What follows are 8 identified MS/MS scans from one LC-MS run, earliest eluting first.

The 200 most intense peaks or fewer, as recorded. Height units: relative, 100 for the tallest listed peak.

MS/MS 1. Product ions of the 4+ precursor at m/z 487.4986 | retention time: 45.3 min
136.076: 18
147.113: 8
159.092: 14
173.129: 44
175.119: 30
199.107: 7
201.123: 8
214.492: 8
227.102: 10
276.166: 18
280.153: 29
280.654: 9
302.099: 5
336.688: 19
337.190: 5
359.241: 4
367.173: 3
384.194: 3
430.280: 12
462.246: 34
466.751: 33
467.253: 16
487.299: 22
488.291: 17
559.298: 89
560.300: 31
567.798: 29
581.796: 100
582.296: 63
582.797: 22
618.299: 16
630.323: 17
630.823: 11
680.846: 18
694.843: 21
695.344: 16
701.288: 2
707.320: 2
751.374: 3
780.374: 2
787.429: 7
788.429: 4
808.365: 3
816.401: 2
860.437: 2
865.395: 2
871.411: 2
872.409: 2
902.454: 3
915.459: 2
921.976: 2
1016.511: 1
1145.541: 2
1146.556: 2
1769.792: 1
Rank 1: YLLRRDDTEPEPWTR (confidence 99%)
Modifications: none
Molecular formula: C86H131N25O27
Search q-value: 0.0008
Measured neutral mass: 1945.965 Da
Peaks accounted for: 136.076 [imm Y] | 159.092 [imm W] | 175.119 [y1+] | 199.107 [internal EP-CO] | 227.102 [internal EP] | 276.166 [y2+] | 280.153 [y4++] | 280.654 [y4++ 13C] | 384.194 [y6-H2O++] | 462.246 [y3+] | 466.751 [b7++] | 467.253 [b7++ 13C] | 559.298 [y4+] | 560.300 [y4+ 13C] | 581.796 [b9++] | 582.296 [b9++ 13C] | 582.797 [b9++ 13C2] | 630.323 [b10++] | 630.823 [b10++ 13C] | 694.843 [b11++] | 695.344 [b11++ 13C] | 915.459 [b7-NH3+] | 1016.511 [b8-NH3+]

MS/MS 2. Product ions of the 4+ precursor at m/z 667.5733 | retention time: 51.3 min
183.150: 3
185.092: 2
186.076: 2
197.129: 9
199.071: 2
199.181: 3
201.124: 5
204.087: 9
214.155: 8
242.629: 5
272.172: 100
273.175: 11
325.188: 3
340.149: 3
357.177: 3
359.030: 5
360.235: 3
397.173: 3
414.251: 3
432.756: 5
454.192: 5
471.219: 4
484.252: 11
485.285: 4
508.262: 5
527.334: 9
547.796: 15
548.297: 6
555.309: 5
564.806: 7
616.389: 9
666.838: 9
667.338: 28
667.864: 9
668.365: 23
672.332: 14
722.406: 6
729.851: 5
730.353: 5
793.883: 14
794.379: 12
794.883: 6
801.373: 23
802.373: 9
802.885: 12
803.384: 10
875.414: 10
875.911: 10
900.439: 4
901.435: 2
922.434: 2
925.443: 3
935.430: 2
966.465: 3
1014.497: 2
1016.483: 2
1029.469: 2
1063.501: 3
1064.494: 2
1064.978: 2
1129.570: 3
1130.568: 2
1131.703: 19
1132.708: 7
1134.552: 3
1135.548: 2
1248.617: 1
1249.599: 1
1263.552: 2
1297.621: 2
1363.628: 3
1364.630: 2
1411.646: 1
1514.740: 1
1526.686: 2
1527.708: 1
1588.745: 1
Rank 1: QLDGGPADESGPRPVQYVESTPDPR (confidence 90%)
Modifications: none
Molecular formula: C113H175N33O42
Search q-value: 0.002
Measured neutral mass: 2666.264 Da
Peaks accounted for: 197.129 [internal PV] | 214.155 [a2+] | 242.629 [y4++] | 272.172 [y2+] | 273.175 [y2+ 13C] | 325.188 [internal PVQ] | 340.149 [b3-NH3+] | 357.177 [b3+] | 397.173 [b4-NH3+] | 454.192 [b5-NH3+] | 471.219 [b5+] | 484.252 [y4+] | 672.332 [y6+] | 729.851 [b15-H2O++] | 730.353 [b15-H2O++ 13C] | 793.883 [b16-H2O++] | 794.379 [b16-H2O++ 13C] | 794.883 [b16-H2O++ 13C2] | 801.373 [y7+] | 802.373 [y7+ 13C] | 802.885 [b16++] | 803.384 [b16++ 13C] | 875.414 [b17-H2O++] | 875.911 [b17-H2O++ 13C] | 900.439 [y8+] | 901.435 [y8+ 13C] | 925.443 [b18-NH3++] | 1063.501 [y9+] | 1263.552 [b13-NH3+]

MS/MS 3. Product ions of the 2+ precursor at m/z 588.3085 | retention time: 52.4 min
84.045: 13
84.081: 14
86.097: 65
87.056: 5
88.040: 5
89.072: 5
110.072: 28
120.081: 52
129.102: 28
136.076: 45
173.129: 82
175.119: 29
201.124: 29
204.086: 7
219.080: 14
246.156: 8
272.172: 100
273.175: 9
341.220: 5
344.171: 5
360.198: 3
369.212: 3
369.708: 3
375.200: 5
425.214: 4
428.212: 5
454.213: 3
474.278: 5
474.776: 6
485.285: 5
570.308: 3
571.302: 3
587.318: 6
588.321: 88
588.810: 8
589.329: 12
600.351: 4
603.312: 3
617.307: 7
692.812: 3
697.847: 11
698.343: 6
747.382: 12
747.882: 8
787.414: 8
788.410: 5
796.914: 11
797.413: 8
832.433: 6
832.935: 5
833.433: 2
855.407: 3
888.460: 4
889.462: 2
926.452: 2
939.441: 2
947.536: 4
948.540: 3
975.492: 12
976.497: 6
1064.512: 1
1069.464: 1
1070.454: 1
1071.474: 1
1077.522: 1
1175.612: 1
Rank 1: SISTGLMVDPR (confidence 99%)
Modifications: none
Molecular formula: C49H86N14O17S
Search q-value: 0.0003
Measured neutral mass: 1174.602 Da
Peaks accounted for: 86.097 [imm L/I] | 88.040 [imm D] | 173.129 [a2+] | 175.119 [y1+] | 201.124 [b2+] | 272.172 [y2+] | 273.175 [y2+ 13C] | 428.212 [b5-H2O+] | 617.307 [y5+] | 787.414 [y7+] | 788.410 [y7+ 13C] | 888.460 [y8+] | 889.462 [y8+ 13C] | 975.492 [y9+] | 976.497 [y9+ 13C] | 1175.612 [precursor+]

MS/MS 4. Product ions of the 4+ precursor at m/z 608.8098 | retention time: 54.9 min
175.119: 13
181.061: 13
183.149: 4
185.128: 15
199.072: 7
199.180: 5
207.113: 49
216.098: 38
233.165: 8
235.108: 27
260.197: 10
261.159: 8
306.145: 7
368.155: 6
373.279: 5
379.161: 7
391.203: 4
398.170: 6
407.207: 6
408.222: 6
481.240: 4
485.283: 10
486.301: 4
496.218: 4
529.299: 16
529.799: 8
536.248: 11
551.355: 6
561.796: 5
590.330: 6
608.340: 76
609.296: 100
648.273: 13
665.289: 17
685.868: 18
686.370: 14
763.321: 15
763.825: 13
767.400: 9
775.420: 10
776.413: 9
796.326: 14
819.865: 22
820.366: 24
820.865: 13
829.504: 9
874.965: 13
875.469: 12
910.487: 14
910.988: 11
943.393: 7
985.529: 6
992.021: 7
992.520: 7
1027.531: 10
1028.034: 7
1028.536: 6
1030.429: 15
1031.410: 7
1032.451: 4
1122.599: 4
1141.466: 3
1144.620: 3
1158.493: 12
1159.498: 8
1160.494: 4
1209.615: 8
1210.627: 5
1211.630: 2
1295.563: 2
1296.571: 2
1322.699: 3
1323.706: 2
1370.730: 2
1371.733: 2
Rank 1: SQYAYAAQNLLSHDSHSSVILK (confidence 99%)
Modifications: none
Molecular formula: C107H166N30O35
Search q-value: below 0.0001
Measured neutral mass: 2431.210 Da
Peaks accounted for: 199.072 [b2-NH3+] | 216.098 [b2+] | 260.197 [y2+] | 306.145 [internal AYA] | 373.279 [y3+] | 379.161 [b3+] | 398.170 [internal YAY] | 561.796 [y10++] | 775.420 [y14++] | 874.965 [y16++] | 875.469 [y16++ 13C] | 910.487 [y17++] | 910.988 [y17++ 13C] | 985.529 [y9+] | 992.021 [y18++] | 992.520 [y18++ 13C] | 1027.531 [y19++] | 1028.034 [y19++ 13C] | 1028.536 [y19++ 13C2] | 1122.599 [y10+] | 1209.615 [y11+] | 1210.627 [y11+ 13C] | 1211.630 [y11+ 13C2] | 1322.699 [y12+] | 1323.706 [y12+ 13C]

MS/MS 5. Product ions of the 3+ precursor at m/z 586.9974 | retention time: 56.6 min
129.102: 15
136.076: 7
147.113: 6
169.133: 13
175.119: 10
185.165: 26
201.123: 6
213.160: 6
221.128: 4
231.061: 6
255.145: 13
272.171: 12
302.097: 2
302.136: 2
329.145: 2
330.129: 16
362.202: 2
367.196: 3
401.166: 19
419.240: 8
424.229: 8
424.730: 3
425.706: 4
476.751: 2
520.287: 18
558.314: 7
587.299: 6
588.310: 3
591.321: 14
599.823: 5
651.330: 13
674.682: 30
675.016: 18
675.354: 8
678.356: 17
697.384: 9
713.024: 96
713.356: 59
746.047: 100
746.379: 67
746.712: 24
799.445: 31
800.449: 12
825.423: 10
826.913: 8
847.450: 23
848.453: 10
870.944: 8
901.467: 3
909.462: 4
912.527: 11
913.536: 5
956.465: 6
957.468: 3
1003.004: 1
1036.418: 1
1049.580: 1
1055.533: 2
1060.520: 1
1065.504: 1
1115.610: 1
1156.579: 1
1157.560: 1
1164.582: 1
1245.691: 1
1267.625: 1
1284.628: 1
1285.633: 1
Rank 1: IRMGLEVIPVTSTTNK (confidence 90%)
Modifications: none
Molecular formula: C76H135N21O24S
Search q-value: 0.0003
Measured neutral mass: 1757.970 Da
Peaks accounted for: 129.102 [y1-H2O+] | 147.113 [y1+] | 362.202 [y3+] | 424.229 [y8++] | 424.730 [y8++ 13C] | 651.330 [y6+] | 799.445 [b7+] | 800.449 [b7+ 13C] | 847.450 [y8+] | 848.453 [y8+ 13C] | 912.527 [b8+] | 913.536 [b8+ 13C]
Probably co-isolated: DDASKPVHLTAFLGYK, 3+, precursor 587.98. Ions: 231.061 [b2+] | 302.097 [b3+] | 367.196 [y3+] | 1049.580 [y9+] | 1245.691 [y11+]

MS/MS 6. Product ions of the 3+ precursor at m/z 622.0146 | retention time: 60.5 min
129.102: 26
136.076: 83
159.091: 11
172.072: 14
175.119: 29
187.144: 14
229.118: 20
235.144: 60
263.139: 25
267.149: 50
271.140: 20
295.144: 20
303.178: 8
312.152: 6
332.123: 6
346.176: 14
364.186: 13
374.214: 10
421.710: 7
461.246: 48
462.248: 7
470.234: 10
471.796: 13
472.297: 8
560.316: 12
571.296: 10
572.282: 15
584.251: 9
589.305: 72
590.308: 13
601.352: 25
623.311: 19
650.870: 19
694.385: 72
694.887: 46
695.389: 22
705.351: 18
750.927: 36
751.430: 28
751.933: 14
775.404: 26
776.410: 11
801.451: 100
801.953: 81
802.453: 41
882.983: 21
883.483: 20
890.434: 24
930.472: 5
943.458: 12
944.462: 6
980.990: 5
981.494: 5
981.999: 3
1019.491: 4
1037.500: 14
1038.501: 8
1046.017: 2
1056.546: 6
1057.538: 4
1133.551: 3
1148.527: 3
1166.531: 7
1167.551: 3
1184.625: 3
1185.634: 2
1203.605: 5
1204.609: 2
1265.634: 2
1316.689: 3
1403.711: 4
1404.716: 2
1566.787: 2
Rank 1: VYTLSVSGDRLIVGTAGR (confidence 99%)
Modifications: none
Molecular formula: C81H138N24O26
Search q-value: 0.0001
Measured neutral mass: 1863.022 Da
Peaks accounted for: 136.076 [imm Y] | 175.119 [y1+] | 235.144 [a2+] | 263.139 [b2+] | 303.178 [y3+] | 346.176 [b3-H2O+] | 364.186 [b3+] | 461.246 [y5+] | 462.248 [y5+ 13C] | 471.796 [y9++] | 472.297 [y9++ 13C] | 560.316 [y6+] | 650.870 [y13++] | 694.385 [y14++] | 694.887 [y14++ 13C] | 695.389 [y14++ 13C2] | 750.927 [y15++] | 751.430 [y15++ 13C] | 751.933 [y15++ 13C2] | 801.451 [y16++] | 801.953 [y16++ 13C] | 802.453 [y16++ 13C2] | 882.983 [y17++] | 883.483 [y17++ 13C]
Probably co-isolated: FFVETVGHYSLFLTHSEKGER, 4+, precursor 621.57. Ions: 295.144 [b2+] | 705.351 [y6+] | 943.458 [y8+] | 1056.546 [y9+] | 1167.551 [b10+] | 1203.605 [y10+] | 1316.689 [y11+] | 1566.787 [y13+]

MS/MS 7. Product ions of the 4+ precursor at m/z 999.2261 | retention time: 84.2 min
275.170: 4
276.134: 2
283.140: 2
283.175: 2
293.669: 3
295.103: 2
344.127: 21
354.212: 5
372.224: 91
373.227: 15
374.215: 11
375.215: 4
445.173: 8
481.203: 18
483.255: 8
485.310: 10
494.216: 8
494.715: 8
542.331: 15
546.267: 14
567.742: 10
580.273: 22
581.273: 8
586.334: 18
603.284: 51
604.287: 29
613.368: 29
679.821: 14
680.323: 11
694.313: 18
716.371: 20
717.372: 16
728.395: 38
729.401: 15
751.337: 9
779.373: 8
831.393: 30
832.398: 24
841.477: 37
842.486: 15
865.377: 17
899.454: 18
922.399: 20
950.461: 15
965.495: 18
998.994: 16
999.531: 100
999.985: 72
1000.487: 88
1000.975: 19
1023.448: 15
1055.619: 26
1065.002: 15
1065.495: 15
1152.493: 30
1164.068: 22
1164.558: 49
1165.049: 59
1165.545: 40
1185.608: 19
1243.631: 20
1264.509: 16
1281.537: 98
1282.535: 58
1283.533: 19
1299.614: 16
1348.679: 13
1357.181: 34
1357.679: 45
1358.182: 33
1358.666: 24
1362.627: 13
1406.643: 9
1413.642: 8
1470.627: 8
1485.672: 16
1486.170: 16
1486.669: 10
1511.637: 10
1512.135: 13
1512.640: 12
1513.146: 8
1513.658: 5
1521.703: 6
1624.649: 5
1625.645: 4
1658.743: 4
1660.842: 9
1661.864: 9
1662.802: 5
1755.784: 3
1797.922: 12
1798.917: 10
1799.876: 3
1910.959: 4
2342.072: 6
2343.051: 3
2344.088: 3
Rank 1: [+42.0106]-ATEHVNGNGTEEPMDTTSAVIHSENFQTLLDAGLPQK (confidence 99%)
Modifications: acetylation on the N-terminus
Molecular formula: C169H265N47O63S
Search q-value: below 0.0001
Measured neutral mass: 3992.875 Da
Peaks accounted for: 275.170 [y2+] | 276.134 [internal FQ] | 344.127 [internal PMD] | 354.212 [y3-H2O+] | 372.224 [y3+] | 373.227 [y3+ 13C] | 445.173 [internal PMDT] | 481.203 [b4+] | 485.310 [y4+] | 542.331 [y5+] | 567.742 [b11-H2O++] | 580.273 [b5+] | 581.273 [b5+ 13C] | 613.368 [y6+] | 694.313 [b6+] | 728.395 [y7+] | 729.401 [y7+ 13C] | 751.337 [b7+] | 841.477 [y8+] | 842.486 [y8+ 13C] | 865.377 [b8+] | 899.454 [y16++] | 922.399 [b9+] | 1023.448 [b10+] | 1055.619 [y10+] | 1152.493 [b11+] | 1185.608 [y22++] | 1264.509 [b12-NH3+] | 1281.537 [b12+] | 1282.535 [b12+ 13C] | 1283.533 [b12+ 13C2] | 1348.679 [y25-NH3++] | 1357.181 [y25++] | 1357.679 [y25++ 13C] | 1358.182 [y25++ 13C2] | 1511.637 [b28-H2O++] | 1512.135 [b28-H2O++ 13C] | 1512.640 [b28-H2O++ 13C2] | 1513.146 [b28-H2O++ 13C3] | 1624.649 [b15+] | 1625.645 [b15+ 13C] | 1660.842 [y15+] | 1797.922 [y16+] | 1798.917 [y16+ 13C]

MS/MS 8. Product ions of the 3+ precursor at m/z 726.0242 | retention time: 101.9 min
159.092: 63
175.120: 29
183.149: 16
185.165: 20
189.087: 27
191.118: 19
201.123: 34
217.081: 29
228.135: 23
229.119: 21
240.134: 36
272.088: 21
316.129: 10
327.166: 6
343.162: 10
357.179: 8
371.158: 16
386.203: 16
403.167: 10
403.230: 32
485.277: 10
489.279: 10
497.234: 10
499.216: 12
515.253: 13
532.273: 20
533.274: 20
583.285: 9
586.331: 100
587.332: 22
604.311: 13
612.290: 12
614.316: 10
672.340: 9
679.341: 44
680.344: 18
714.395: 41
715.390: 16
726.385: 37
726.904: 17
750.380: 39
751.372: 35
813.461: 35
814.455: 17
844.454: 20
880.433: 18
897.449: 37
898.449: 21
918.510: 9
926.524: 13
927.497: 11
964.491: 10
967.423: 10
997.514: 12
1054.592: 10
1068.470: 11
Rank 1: SEWEATSIYLVFAFEKQQ (confidence 90%)
Modifications: none
Molecular formula: C102H146N22O31
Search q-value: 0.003
Measured neutral mass: 2175.051 Da
Peaks accounted for: 159.092 [imm W] | 189.087 [a2+] | 217.081 [b2+] | 386.203 [y3-NH3+] | 403.230 [y3+] | 532.273 [y4+] | 533.274 [internal FEKQ] | 679.341 [y5+] | 680.344 [y5+ 13C] | 750.380 [y6+] | 897.449 [y7+] | 898.449 [y7+ 13C]

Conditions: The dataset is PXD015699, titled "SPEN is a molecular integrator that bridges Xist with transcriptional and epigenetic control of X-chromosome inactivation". The sample was prepared from Mus musculus. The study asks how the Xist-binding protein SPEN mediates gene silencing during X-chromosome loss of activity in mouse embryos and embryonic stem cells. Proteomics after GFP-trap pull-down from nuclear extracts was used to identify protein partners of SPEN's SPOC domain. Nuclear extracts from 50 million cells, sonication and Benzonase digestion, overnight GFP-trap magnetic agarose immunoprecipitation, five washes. Recorded for this sample: material: nuclear extract; extract: GFP-trap immunoprecipitate. Proteolytic enzyme: trypsin. The mass spectrometer used was Q Exactive HF-X, with HCD as the fragmentation method.